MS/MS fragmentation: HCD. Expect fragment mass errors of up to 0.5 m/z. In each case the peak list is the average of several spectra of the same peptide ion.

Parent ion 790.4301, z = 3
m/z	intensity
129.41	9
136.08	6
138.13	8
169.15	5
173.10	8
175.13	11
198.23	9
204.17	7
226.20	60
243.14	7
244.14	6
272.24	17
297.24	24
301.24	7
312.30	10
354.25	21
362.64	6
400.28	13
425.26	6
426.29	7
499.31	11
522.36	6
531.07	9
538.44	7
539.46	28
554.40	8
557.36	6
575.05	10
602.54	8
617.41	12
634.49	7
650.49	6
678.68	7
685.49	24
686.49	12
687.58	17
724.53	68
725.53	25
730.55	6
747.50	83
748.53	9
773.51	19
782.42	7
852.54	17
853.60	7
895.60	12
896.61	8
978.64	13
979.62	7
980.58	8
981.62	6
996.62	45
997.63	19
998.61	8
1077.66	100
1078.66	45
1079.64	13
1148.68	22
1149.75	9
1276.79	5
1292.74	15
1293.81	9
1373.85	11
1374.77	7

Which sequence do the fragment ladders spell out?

The precursor at m/z 790.4301 with charge 3+ has a neutral mass of 2368.268 Da.

Series: y; read from: C-terminus; start: water plus a proton (19.018):
y1 175.13: +156.11 = R
y2 272.24: +97.11 = P
y3 400.28: +128.04 = K/Q
y4 499.31: +99.03 = V
y6 724.53: +225.22 = possibly K/Q + P (order not shown)
y7 852.54: +128.01 = K/Q
y8 980.58: +128.04 = K/Q
y9 1077.66: +97.08 = P
y10 1148.68: +71.02 = A
y11 1276.79: +128.11 = K/Q
y12 1373.85: +97.06 = P
From the final y ion to the full peptide (MH+): 995.43 = residues left unassigned

b ions: N-terminus first, starting mass one proton (1.007):
b2 226.20: +225.19 = possibly K/Q + P (order not shown)
b3 354.25: +128.05 = K/Q
b5 554.40: +200.15 = possibly A + E, or C + P, or L/I + S, or T + V (order not shown)
b6 685.49: +131.09 = M
b7 782.42: +96.93 = P
b8 895.60: +113.18 = L/I
b9 996.62: +101.02 = T
b 1292.74: +296.12 = residues left unassigned

Together the steps give (225.19 Da)(K/Q)(200.15 Da)MPLTP(K/Q)AP(K/Q)(K/Q)(225.22 Da)V(K/Q)PR, with each open stretch written as its mass. L = Leu or Ile.

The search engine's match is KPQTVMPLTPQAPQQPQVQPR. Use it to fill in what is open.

225.19 = KP (calculated 225.148)
200.15 = TV (calculated 200.116)
225.22 = PQ (calculated 225.111)
The peptide's calculated mass is 2368.269 Da.

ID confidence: very high, 99%
Ion assignments: y1 at 175.13, a2 at 198.23, b2 at 226.20, y2 at 272.24, b3 at 354.25, y3 at 400.28, y4 at 499.31, b10-H2O++ at 538.44, y9++ at 539.46, b5 at 554.40, y10++ at 575.05, b11-H2O++ at 602.54, b6 at 685.49, b6 isotope at 686.49, y12++ at 687.58, y6 at 724.53, y6 isotope at 725.53, b7 at 782.42, y7 at 852.54, y7 isotope at 853.60, b8 at 895.60, b8 isotope at 896.61, b9-H2O at 978.64, y8 at 980.58, y8 isotope at 981.62, b9 at 996.62, b9 isotope at 997.63, y9 at 1077.66, y9 isotope at 1078.66, y10 at 1148.68, y10 isotope at 1149.75, y11 at 1276.79, b12 at 1292.74, b12 isotope at 1293.81, y12 at 1373.85, y12 isotope at 1374.77